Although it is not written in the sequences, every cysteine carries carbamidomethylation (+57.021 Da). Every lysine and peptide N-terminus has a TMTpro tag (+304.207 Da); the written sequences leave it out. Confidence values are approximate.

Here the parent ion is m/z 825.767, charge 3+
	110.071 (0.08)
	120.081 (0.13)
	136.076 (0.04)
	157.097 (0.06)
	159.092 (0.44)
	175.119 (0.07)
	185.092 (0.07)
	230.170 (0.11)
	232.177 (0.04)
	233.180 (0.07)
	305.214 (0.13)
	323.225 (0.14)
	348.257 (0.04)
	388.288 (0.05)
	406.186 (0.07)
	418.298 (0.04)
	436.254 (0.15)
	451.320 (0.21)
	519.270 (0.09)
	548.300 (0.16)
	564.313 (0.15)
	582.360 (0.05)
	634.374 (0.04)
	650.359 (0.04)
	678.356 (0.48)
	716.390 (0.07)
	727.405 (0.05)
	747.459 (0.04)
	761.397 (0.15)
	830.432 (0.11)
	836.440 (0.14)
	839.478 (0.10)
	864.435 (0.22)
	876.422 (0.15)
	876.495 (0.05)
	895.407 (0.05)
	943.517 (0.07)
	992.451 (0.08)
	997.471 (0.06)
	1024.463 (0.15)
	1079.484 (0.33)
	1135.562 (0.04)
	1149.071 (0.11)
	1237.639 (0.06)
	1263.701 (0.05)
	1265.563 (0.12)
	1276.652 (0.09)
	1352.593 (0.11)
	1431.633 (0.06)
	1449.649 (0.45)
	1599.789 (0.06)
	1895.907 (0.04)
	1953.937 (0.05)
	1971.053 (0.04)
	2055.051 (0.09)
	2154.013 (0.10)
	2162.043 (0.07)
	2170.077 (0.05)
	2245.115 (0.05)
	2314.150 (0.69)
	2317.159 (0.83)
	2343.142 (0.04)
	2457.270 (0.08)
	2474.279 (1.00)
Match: no confident match
Measured neutral mass: 2474.279 Da

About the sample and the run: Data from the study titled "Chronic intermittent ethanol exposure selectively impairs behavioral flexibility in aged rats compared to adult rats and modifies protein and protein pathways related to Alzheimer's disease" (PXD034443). The biological source of the sample is Rattus norvegicus. Sample conditions: material: hippocampus; time: aged (70 weeks old at start); tmt mix: ethanol gavage and water gavage rats; fraction: 23. The proteins were cleaved with trypsin. Instrument | Q Exactive HF.